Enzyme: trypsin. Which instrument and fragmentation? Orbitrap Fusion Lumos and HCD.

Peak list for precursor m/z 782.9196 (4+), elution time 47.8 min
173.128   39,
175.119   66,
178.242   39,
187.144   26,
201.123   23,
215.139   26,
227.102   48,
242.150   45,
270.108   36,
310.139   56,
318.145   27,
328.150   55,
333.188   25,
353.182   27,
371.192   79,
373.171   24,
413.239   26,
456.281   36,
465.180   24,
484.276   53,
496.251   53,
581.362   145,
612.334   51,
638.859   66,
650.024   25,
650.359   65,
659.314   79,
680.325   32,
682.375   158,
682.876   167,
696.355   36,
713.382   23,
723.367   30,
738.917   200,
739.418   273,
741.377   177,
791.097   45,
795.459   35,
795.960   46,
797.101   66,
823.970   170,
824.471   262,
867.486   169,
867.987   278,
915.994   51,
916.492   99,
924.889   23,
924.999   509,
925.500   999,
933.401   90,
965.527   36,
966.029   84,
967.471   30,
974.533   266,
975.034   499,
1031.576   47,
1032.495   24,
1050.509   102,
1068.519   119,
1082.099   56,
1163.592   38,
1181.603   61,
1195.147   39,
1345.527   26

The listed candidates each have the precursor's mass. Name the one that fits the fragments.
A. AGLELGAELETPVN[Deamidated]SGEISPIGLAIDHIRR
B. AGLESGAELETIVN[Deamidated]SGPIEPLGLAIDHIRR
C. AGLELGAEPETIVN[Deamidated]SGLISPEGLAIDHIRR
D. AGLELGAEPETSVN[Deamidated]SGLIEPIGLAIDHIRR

Candidate C. Matched b and y ions by option: 15 for A, 4 for B, 19 for C and 9 for D.

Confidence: 0.98
Fragment matches:
m/z 175.119: y1
m/z 581.362: y4
m/z 638.859: y11 2+
m/z 682.375: y12 2+
m/z 738.917: y13 2+
m/z 795.459: y14 2+
m/z 823.970: y15 2+
m/z 867.486: y16 2+
m/z 924.999: y17 2+
m/z 974.533: y18 2+
m/z 650.024: y18 3+
m/z 242.150: b3
m/z 371.192: b4
m/z 484.276: b5
m/z 612.334: b7
m/z 741.377: b8
m/z 967.471: b10
m/z 1068.519: b11
m/z 1181.603: b12
m/z 915.994: y17-H2O 2+
m/z 916.492: y17-NH3 2+
m/z 965.527: y18-H2O 2+
m/z 966.029: y18-NH3 2+
m/z 353.182: b4-H2O
m/z 723.367: b8-H2O
m/z 1050.509: b11-H2O
m/z 1163.592: b12-H2O
m/z 456.281: a5
m/z 713.382: a8
m/z 173.128: internal IS-CO
m/z 187.144: internal TI-CO
m/z 201.123: internal IS
m/z 215.139: internal TI
m/z 227.102: internal EP
m/z 310.139: internal PET-H2O
m/z 328.150: internal PET
m/z 373.171: internal N[Deamidated]SGL
m/z 413.239: internal GLEL
m/z 682.876: y12 2+ isotope
m/z 739.418: y13 2+ isotope
m/z 795.960: y14 2+ isotope
m/z 824.471: y15 2+ isotope
m/z 867.987: y16 2+ isotope
m/z 925.500: y17 2+ isotope
m/z 975.034: y18 2+ isotope